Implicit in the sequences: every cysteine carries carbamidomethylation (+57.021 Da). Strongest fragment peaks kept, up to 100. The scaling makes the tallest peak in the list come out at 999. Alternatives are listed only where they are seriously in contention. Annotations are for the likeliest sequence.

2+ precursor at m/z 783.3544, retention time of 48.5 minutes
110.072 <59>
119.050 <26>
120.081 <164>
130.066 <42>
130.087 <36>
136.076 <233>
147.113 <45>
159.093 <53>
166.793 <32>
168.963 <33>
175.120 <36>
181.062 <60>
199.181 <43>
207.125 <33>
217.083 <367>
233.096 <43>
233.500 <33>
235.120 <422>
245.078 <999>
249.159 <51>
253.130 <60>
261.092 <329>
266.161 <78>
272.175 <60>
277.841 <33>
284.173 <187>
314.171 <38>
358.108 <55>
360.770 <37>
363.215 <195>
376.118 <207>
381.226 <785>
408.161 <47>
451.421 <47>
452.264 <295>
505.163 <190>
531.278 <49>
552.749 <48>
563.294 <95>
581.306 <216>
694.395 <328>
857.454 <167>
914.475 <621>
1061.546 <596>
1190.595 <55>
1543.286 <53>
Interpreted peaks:
y1	147.11
y2	284.17
y3	381.23
y4	452.26
y5	581.31
y6	694.40
y7	857.45
y8	914.48
y9	1061.55
y9++	531.28
y10	1190.60
b2	245.08
b3	376.12
b4	505.16
y1-NH3	130.09
y2-H2O	266.16
y3-H2O	363.22
y5-H2O	563.29
b3-H2O	358.11
a2	217.08
int PH-CO	207.13
int EM-CO	233.10
int PH	235.12
int EM	261.09
int IEA	314.17
int MEF	408.16
imm. H	110.07
imm. F	120.08
imm. Y	136.08
Possible identities:
  DEMEFGYIEAPHK (firm)
Mods: none | Calculated monoisotopic mass: 1564.6868 Da | Share of listed intensity explained: 90% | Order not shown by the fragments: D1-E2

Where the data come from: The sample was obtained from Homo sapiens. Dissociation method: HCD.